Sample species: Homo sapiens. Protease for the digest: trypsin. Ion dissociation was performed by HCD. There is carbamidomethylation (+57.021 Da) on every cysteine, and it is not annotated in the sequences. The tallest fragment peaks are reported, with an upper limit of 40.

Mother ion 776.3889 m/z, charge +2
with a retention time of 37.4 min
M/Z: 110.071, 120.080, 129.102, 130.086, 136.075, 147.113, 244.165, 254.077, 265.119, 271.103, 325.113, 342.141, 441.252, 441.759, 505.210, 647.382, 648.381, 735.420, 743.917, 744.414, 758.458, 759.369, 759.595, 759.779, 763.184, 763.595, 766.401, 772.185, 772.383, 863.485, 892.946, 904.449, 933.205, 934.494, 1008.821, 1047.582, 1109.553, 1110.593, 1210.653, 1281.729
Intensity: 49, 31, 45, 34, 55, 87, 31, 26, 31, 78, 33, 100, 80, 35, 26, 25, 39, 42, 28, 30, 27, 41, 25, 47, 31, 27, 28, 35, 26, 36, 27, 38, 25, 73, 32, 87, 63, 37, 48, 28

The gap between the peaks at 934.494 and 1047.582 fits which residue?
The residue mass of leucine or isoleucine (L/I) is 113.084, which matches the gap of 113.088.

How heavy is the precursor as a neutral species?
Neutral mass = 2 × (m/z − 1.00728) = 1550.763 Da.

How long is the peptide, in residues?
Its length is 13 residues.

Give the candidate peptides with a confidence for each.
1. [Acetyl]-NNAYLAQSPQLYK (very high)

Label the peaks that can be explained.
m/z 342.141: b(3)
m/z 1047.582: y(9)
m/z 147.113: y(1)
m/z 271.103: b(2)
m/z 934.494: y(8)
m/z 136.075: imm Y
m/z 1210.653: y(10)
m/z 129.102: y(1)-H2O
m/z 648.381: y(5)
m/z 130.086: y(1)-NH3
m/z 325.113: b(3)-NH3
m/z 505.210: b(4)
m/z 254.077: b(2)-NH3

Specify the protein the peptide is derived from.
Aspartate--tRNA ligase, cytoplasmic (DARS1, P14868), residues 242 to 254.